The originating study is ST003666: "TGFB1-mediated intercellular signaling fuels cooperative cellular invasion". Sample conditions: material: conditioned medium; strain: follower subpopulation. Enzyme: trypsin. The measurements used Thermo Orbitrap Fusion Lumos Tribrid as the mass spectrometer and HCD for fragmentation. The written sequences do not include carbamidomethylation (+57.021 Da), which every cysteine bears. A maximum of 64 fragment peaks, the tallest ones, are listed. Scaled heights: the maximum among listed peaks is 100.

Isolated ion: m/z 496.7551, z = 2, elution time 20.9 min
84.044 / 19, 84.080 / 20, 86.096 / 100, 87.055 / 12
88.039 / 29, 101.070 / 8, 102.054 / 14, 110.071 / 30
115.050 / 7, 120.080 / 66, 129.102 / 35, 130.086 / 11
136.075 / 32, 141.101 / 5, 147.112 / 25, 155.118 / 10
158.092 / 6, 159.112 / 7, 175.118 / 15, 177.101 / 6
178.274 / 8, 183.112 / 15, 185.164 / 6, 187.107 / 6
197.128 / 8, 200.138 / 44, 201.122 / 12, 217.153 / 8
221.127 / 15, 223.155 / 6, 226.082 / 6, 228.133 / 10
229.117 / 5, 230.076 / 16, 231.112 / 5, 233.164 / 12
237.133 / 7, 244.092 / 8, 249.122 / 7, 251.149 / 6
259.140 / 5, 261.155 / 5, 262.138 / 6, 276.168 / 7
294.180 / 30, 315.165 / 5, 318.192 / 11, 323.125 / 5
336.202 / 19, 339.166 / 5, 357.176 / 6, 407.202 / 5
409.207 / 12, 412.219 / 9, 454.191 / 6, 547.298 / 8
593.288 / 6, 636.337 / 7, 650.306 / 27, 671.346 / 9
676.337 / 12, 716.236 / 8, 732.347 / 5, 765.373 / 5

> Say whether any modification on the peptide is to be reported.
Nope.

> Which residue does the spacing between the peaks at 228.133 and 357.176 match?
Observed 129.043, residue mass 129.043, matched to glutamate (E).

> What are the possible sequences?
1. NLENIDFK [95%]

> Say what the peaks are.
m/z 147.11: y1
m/z 294.18: y2
m/z 409.21: y3
m/z 636.34: y5
m/z 765.37: y6
m/z 228.13: b2
m/z 357.18: b3
m/z 129.10: y1-H2O
m/z 130.09: y1-NH3
m/z 276.17: y2-H2O
m/z 339.17: b3-H2O
m/z 454.19: b4-NH3
m/z 87.06: a1
m/z 200.14: a2
m/z 84.04: immonium E-H2O
m/z 84.08: immonium K-NH3
m/z 86.10: immonium L/I
m/z 88.04: immonium D
m/z 102.05: immonium E
m/z 120.08: immonium F

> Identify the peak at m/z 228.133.
The peak at m/z 228.133 is b2: the first 2 residues (NL), charge 1+.